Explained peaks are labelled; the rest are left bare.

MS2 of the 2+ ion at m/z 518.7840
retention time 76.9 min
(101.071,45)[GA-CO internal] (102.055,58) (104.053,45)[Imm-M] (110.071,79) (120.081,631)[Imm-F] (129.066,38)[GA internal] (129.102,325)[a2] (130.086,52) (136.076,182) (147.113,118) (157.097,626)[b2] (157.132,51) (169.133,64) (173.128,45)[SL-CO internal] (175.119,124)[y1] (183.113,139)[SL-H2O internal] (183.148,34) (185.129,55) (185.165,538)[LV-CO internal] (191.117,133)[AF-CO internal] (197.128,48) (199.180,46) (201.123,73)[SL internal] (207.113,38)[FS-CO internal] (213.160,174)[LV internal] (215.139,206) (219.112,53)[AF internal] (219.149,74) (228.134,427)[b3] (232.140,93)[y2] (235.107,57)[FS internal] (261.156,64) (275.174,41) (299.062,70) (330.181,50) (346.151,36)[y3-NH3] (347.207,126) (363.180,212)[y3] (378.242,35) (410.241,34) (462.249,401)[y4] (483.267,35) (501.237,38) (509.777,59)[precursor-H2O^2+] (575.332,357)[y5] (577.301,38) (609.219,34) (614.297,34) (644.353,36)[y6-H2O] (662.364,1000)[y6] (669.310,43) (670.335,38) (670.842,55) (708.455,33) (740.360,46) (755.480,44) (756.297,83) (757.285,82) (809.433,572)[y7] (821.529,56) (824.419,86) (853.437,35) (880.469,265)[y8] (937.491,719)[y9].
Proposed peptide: VGAFSLVMGR
ID confidence: 99%
Modified residues: none | Explained intensity: 76% | Bond coverage: 9 of 9 | Residues whose order the peaks leave open: none

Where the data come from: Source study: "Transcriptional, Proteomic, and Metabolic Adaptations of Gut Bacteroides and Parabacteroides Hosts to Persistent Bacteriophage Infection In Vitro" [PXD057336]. The digesting enzyme was trypsin. Acquisition: HCD on Orbitrap Exploris 480.